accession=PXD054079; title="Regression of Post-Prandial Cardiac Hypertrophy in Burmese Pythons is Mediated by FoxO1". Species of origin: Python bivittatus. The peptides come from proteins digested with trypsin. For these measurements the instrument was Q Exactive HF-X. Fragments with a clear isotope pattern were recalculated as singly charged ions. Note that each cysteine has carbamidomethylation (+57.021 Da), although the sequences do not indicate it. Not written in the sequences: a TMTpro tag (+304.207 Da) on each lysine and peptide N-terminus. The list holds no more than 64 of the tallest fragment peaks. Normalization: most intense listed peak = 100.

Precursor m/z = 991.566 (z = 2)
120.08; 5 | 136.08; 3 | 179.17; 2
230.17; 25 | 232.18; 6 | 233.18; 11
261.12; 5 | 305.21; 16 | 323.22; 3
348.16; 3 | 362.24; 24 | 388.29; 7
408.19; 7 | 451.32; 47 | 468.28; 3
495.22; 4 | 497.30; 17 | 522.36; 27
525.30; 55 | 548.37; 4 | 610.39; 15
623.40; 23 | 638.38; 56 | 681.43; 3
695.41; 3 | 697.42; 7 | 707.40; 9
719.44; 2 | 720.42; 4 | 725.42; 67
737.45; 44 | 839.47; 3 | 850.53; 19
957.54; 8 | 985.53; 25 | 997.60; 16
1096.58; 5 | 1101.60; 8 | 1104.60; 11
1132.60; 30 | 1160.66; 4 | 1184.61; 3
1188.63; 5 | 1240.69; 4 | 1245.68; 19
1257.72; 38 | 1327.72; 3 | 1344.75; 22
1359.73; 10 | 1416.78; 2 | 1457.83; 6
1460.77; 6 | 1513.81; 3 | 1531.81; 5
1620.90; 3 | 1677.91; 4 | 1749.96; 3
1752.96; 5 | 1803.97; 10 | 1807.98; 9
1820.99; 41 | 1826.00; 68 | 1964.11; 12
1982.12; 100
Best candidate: GYISPYFINTAK - secure, 99%
PTMs: only the fixed ones
Theoretical neutral mass: 1981.1170 Da
Matched intensity: 76%
Protein: 60 kDa heat shock protein, mitochondrial (HSPD1, A0A9F2RBB2)
Protein positions: 222-233
Taxon: Python bivittatus
Precursor neutral mass: 1981.117 Da
Stretches of unproven order: none
Peak assignments:
120.08; 5 immonium F | 136.08; 3 immonium Y | 179.17; 2 unknown
230.17; 25 unknown | 232.18; 6 unknown | 233.18; 11 unknown
261.12; 5 int. PY | 305.21; 16 whole tag | 323.22; 3 unknown
348.16; 3 int. SPY | 362.24; 24 b(1) | 388.29; 7 unknown
408.19; 7 int. PYF | 451.32; 47 y(1) | 468.28; 3 unknown
495.22; 4 int. SPYF | 497.30; 17 a(2) | 522.36; 27 y(2)
525.30; 55 b(2) | 548.37; 4 unknown | 610.39; 15 a(3)
623.40; 23 y(3) | 638.38; 56 b(3) | 681.43; 3 unknown
695.41; 3 unknown | 697.42; 7 a(4) | 707.40; 9 b(4)-H2O
719.44; 2 y(4)-H2O | 720.42; 4 y(4)-NH3 | 725.42; 67 b(4)
737.45; 44 y(4) | 839.47; 3 unknown | 850.53; 19 y(5)
957.54; 8 a(6) | 985.53; 25 b(6) | 997.60; 16 y(6)
1096.58; 5 unknown | 1101.60; 8 unknown | 1104.60; 11 a(7)
1132.60; 30 b(7) | 1160.66; 4 y(7) | 1184.61; 3 unknown
1188.63; 5 unknown | 1240.69; 4 y(8)-NH3 | 1245.68; 19 b(8)
1257.72; 38 y(8) | 1327.72; 3 y(9)-NH3 | 1344.75; 22 y(9)
1359.73; 10 b(9) | 1416.78; 2 unknown | 1457.83; 6 y(10)
1460.77; 6 b(10) | 1513.81; 3 b(11)-H2O | 1531.81; 5 b(11)
1620.90; 3 y(11) | 1677.91; 4 unknown | 1749.96; 3 unknown
1752.96; 5 unknown | 1803.97; 10 unknown | 1807.98; 9 unknown
1820.99; 41 unknown | 1826.00; 68 unknown | 1964.11; 12 unknown
1982.12; 100 precursor